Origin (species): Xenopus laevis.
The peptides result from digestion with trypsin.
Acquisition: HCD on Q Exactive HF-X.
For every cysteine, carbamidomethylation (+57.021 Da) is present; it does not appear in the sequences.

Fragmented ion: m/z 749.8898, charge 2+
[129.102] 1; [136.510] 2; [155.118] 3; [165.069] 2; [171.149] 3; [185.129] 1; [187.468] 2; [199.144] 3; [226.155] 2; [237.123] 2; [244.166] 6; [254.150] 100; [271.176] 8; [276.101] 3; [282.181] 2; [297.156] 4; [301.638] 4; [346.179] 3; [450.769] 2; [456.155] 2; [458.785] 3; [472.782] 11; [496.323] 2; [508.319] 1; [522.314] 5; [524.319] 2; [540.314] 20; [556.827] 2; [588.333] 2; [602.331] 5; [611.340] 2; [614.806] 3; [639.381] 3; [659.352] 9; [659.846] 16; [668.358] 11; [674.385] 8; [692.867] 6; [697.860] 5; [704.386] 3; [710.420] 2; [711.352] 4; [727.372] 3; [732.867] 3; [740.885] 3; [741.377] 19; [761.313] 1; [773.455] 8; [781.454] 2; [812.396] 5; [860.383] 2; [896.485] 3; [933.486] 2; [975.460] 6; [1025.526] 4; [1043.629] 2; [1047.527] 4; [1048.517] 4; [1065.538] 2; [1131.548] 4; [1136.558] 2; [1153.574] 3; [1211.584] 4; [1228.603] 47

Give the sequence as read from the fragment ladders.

The 2+ precursor at m/z 749.8898 corresponds to a neutral mass of 1497.765 Da.

Reading from the C-terminal end, the y series starts at water plus a proton (19.018):
y2 244.166: +225.148 = a gap that could be K + P
y? 540.314: +296.148 = a gap, left open
y? 639.381: +99.067 = V
y? 710.420: +71.039 = A
y? 781.454: +71.034 = A
y? 896.485: +115.031 = D
y? 1025.526: +129.041 = E
Step from the final y ion to the whole peptide (MH+): 473.25 = a gap, left open

The b-ion series, read from the N-terminus, with a start of 1.007 (one proton):
b2 199.144: +198.137 = tentatively V + V
b3 346.179: +147.035 = M(+15.99)
b? 860.383: +514.204 = a gap, left open

Given the precursor mass, the b ion at 346.179 and the y ion at 1025.526 break bonds that are 128.07 apart: Q

These steps get as far as <198.137>M[Oxidation]QEDAAV<296.148><225.148>, leaving the gaps open.

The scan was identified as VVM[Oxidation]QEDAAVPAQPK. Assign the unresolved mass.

Gap 198.137 -> VV (198.137)
Gap 296.148 -> PAQ (296.148)
Gap 225.148 -> PK (225.148)
Peptide mass: 1497.750 Da (calculated).

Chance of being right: 0.90
Peak labels:
244.166  y(2) +PK
540.314  y(5) +PAQ
639.381  y(6) +V
710.420  y(7) +A
781.454  y(8) +A
896.485  y(9) +D
1025.526  y(10) +E
199.144  b(2) +VV
346.179  b(3) +M[Oxidation]
860.383  b(8)
129.102  y(1)-H2O
226.155  y(2)-H2O
1136.558  y(11)-NH3
282.181  b(3)-CH4SO
171.149  a(2)